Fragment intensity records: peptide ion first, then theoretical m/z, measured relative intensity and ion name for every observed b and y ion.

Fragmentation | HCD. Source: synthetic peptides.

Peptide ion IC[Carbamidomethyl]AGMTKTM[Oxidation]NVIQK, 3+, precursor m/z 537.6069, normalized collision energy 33
147.113[35.7] [y1]
244.166[2.1] [y4^2]
274.122[52.5] [b2]
275.171[39.0] [y2]
345.159[6.7] [b3]
388.255[23.1] [y3]
402.181[1.9] [b4]
425.229[2.5] [y7^2]
487.324[4.5] [y4]
489.276[9.6] [y8^2]
539.800[23.4] [y9^2]
562.748[2.3] [b10^2]
601.367[8.8] [y5]
605.320[12.1] [y10^2]
633.831[66.4] [y11^2]
669.349[100.0] [y12^2]
748.402[9.7] [y6]
749.365[72.4] [y13^2]
849.450[28.2] [y7]
977.545[12.1] [y8]
1078.593[12.2] [y9]
1209.633[1.7] [y10]
1223.558[4.4] [b11]
1266.654[1.7] [y11]

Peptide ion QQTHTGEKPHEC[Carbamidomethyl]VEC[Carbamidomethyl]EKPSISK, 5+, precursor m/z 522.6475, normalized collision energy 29
147.113[28.8] [y1]
234.145[31.6] [y2]
266.160[26.1] [y5^2]
434.261[7.4] [y4]
474.745[22.2] [y8^2]
495.231[13.7] [b4]
531.314[100.0] [y5]
539.266[17.9] [y9^2]
554.583[9.2] [b14^3]
567.264[21.6] [y14^3]
588.800[16.1] [y10^2]
668.815[18.3] [y11^2]
671.984[35.3] [y17^3]
705.666[38.2] [y18^3]
733.337[16.4] [y12^2]
831.370[7.8] [b14^2]

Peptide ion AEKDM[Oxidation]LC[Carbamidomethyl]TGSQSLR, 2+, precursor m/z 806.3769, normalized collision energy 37
175.119[27.9] [y1]
201.087[7.6] [b2]
288.203[4.4] [y2]
329.182[4.4] [b3]
375.235[8.4] [y3]
444.209[27.9] [b4]
503.294[10.9] [y4]
590.326[9.6] [y5]
591.244[5.1] [b5]
647.347[41.3] [y6]
704.328[2.7] [b6]
706.337[15.0] [y12^2]
748.395[51.5] [y7]
770.858[2.4] [y13^2]
908.425[100.0] [y8]
1021.510[50.9] [y9]
1168.545[5.4] [y10]
1283.572[9.4] [y11]

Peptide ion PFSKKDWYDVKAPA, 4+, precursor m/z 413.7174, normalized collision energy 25
187.108[75.5] [y2]
243.158[5.9] [y5^2]
245.128[7.2] [b2]
258.145[16.7] [y3]
294.679[3.4] [b5^2]
351.512[5.5] [b8^3]
352.192[7.6] [b6^2]
386.240[42.6] [y4]
389.854[31.1] [b9^3]
465.575[7.0] [b11^3]
485.308[25.0] [y5]
489.254[100.0] [b12^3]
521.605[43.7] [b13^3]
584.277[57.4] [b9^2]
600.335[14.3] [y6]
633.811[23.7] [b10^2]
697.859[10.8] [b11^2]
733.377[5.6] [b12^2]

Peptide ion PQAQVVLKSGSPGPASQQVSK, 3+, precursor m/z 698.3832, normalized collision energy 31
147.113[16.1] [y1]
226.119[91.9] [b2]
234.145[29.6] [y2]
297.156[40.1] [b3]
333.213[9.3] [y3]
422.730[23.3] [y8^2]
425.214[31.8] [b4]
451.241[3.2] [y9^2]
461.272[6.1] [y4]
476.285[6.2] [b9^2]
499.767[84.7] [y10^2]
504.795[5.3] [b10^2]
524.283[32.8] [b5]
543.283[5.0] [y11^2]
548.311[4.2] [b11^2]
589.330[5.2] [y5]
596.838[3.3] [b12^2]
623.351[32.9] [b6]
625.349[5.1] [b13^2]
676.362[17.0] [y6]
679.357[25.6] [y14^2]
735.899[18.4] [y15^2]
736.435[34.8] [b7]
747.400[9.1] [y7]
785.433[34.4] [y16^2]
816.939[4.2] [b17^2]
834.968[25.7] [y17^2]
844.452[34.2] [y8]
880.968[9.3] [b18^2]
898.997[15.1] [y18^2]
901.474[27.7] [y9]
934.515[100.0] [y19^2]
998.527[90.0] [y10]
998.545[90.0] [y20^2]
1008.584[5.7] [b10]
1085.559[8.9] [y11]
1095.616[15.3] [b11]
1142.580[21.7] [y12]
1229.612[32.9] [y13]
1357.707[8.7] [y14]
1470.791[5.2] [y15]

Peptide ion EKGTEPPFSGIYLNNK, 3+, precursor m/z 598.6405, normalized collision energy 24
131.081[0.7] [y2^2]
147.113[1.4] [y1]
258.145[5.8] [b2]
261.156[4.6] [y2]
315.166[0.8] [b3]
321.658[10.7] [b6^2]
326.177[13.1] [y5^2]
370.185[19.3] [b7^2]
375.199[18.9] [y3]
382.719[6.8] [y6^2]
411.229[2.2] [y7^2]
416.214[2.5] [b4]
443.719[12.8] [b8^2]
454.745[10.2] [y8^2]
487.235[8.4] [b9^2]
488.283[32.5] [y4]
515.746[10.0] [b10^2]
545.257[17.5] [b5]
572.288[9.7] [b11^2]
576.806[6.7] [y10^2]
625.332[43.0] [y11^2]
642.309[15.6] [b6]
651.346[100.0] [y5]
653.819[4.2] [b12^2]
689.854[0.4] [y12^2]
710.361[2.8] [b13^2]
739.362[0.9] [b7]
740.378[0.3] [y13^2]
764.430[12.9] [y6]
767.383[0.8] [b14^2]
768.888[0.5] [y14^2]
821.452[32.0] [y7]
824.404[0.6] [b15^2]
832.936[0.5] [y15^2]
886.430[16.2] [b8]
908.484[43.3] [y8]
973.463[4.4] [b9]
1030.484[23.8] [b10]
1055.552[10.4] [y9]
1143.568[6.1] [b11]
1152.605[3.7] [y10]
1306.631[0.4] [b12]

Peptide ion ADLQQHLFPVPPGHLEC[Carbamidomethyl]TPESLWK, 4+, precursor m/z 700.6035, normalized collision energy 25
147.113[1.3] [y1]
187.071[3.3] [b2]
300.155[1.7] [b3]
333.192[1.9] [y2]
347.169[0.7] [b6^2]
380.205[1.4] [y6^2]
403.711[2.5] [b7^2]
428.214[1.0] [b4]
430.729[0.3] [y7^2]
477.246[11.4] [b8^2]
525.772[19.0] [b9^2]
533.308[1.0] [y4]
550.936[15.0] [y14^3]
556.273[0.4] [b5]
575.306[5.2] [b10^2]
616.310[6.1] [y16^3]
623.833[0.8] [b11^2]
665.333[1.4] [y17^3]
693.331[2.1] [b6]
728.848[0.6] [y12^2]
748.714[1.4] [y19^3]
769.399[0.4] [b14^2]
777.375[6.3] [y13^2]
785.379[0.8] [b21^3]
791.400[1.5] [y20^3]
806.416[7.5] [b7]
825.901[100.0] [y14^2]
834.086[2.9] [y21^3]
860.451[0.6] [y7]
871.781[6.0] [y22^3]
875.435[3.3] [y15^2]
910.123[2.3] [y23^3]
923.961[17.4] [y16^2]
953.484[15.6] [b8]
997.496[1.2] [y17^2]
1020.482[0.7] [y8]
1054.038[0.4] [y18^2]
1149.605[3.4] [b10]
1553.742[0.3] [y13]

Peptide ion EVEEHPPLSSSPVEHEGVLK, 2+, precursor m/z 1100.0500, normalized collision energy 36
147.113[21.7] [y1]
229.118[38.5] [b2]
260.197[31.4] [y2]
358.161[38.3] [b3]
359.265[12.9] [y3]
416.287[59.9] [y4]
487.203[20.9] [b4]
545.329[41.7] [y5]
624.262[100.0] [b5]
682.388[68.2] [y6]
721.315[17.3] [b6]
788.422[52.6] [y15^2]
811.431[38.2] [y7]
892.410[9.7] [b16^2]
920.921[21.8] [b17^2]
1007.552[50.4] [y9]
1094.584[20.3] [y10]
1181.616[19.6] [y11]
1192.548[16.7] [b11]
1268.648[30.6] [y12]
1381.732[18.7] [y13]
1478.785[39.6] [y14]
1517.712[27.1] [b14]
1575.838[88.3] [y15]

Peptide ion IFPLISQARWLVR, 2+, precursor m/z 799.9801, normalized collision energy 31
175.119[3.0] [y1]
261.160[0.8] [b2]
358.213[0.4] [b3]
471.297[0.3] [b4]
564.835[0.3] [y9^2]
573.351[0.4] [y4]
669.904[2.7] [y11^2]
743.438[0.5] [y12^2]
800.489[100.0] [y6]
1424.841[1.3] [b12]

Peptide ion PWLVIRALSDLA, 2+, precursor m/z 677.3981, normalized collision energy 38
203.139[9.2] [y2]
284.139[100.0] [b2]
383.242[2.2] [b6^2]
397.223[24.8] [b3]
418.761[1.7] [b7^2]
496.292[4.1] [b4]
576.332[2.3] [b10^2]
609.376[1.0] [b5]
745.420[7.4] [y7]
765.477[3.4] [b6]
836.514[2.9] [b7]
858.504[15.7] [y8]
949.598[1.9] [b8]
957.573[25.9] [y9]
1070.657[42.6] [y10]
1151.657[16.7] [b10]
1256.736[14.3] [y11]

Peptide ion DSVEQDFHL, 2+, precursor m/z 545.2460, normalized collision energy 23
132.102[1.8] [y1]
203.066[20.7] [b2]
269.161[7.4] [y2]
302.135[11.1] [b3]
330.161[0.7] [y5^2]
394.682[3.4] [y6^2]
416.229[7.9] [y3]
431.177[10.5] [b4]
444.217[30.9] [y7^2]
479.699[1.2] [b8^2]
487.733[3.3] [y8^2]
531.256[18.7] [y4]
559.236[2.2] [b5]
659.315[41.7] [y5]
674.263[1.6] [b6]
788.357[100.0] [y6]
821.331[0.8] [b7]
887.426[26.4] [y7]
974.458[0.8] [y8]

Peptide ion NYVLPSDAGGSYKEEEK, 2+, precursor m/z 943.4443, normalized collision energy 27
147.113[1.6] [y1]
276.155[3.4] [y2]
278.114[44.2] [b2]
377.182[100.0] [b3]
405.198[1.4] [y3]
490.266[16.9] [b4]
534.241[2.2] [y4]
587.319[1.0] [b5]
606.773[0.5] [y11^2]
650.289[1.2] [y12^2]
662.336[2.5] [y5]
698.815[32.2] [y13^2]
755.357[20.2] [y14^2]
789.378[0.7] [b7]
804.891[7.7] [y15^2]
825.399[1.2] [y6]
860.415[1.0] [b8]
886.423[1.9] [y16^2]
912.431[1.5] [y7]
969.452[1.5] [y8]
1026.474[5.2] [y9]
1097.511[8.3] [y10]
1212.538[2.1] [y11]
1299.570[3.9] [y12]
1352.648[0.4] [b13]
1396.623[83.6] [y13]
1481.691[0.4] [b14]
1509.707[15.9] [y14]
1608.775[2.9] [y15]
1610.733[1.8] [b15]
1739.776[0.5] [b16]

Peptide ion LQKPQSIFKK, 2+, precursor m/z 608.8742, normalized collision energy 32
147.113[12.5] [y1]
242.150[39.3] [b2]
275.208[6.7] [y2]
370.245[2.6] [b3]
398.240[2.9] [b7^2]
422.276[8.5] [y3]
424.255[4.2] [y7^2]
488.303[25.4] [y8^2]
535.360[1.6] [y4]
552.332[4.6] [y9^2]
622.392[5.8] [y5]
682.388[1.4] [b6]
750.451[2.8] [y6]
795.472[3.7] [b7]
847.504[100.0] [y7]
942.541[3.7] [b8]
975.599[33.6] [y8]

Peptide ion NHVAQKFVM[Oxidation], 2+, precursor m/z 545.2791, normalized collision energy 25
166.053[33.6] [y1]
252.109[100.0] [b2]
265.122[16.9] [y2]
351.178[52.8] [b3]
412.190[7.2] [y3]
413.222[6.5] [b7^2]
422.215[10.2] [b4]
462.756[22.0] [b8^2]
488.258[30.6] [y8^2]
540.285[11.2] [y4]
550.273[8.8] [b5]
668.344[13.1] [y5]
678.368[7.3] [b6]
739.381[76.1] [y6]
825.437[9.9] [b7]
838.449[71.6] [y7]
924.505[19.3] [b8]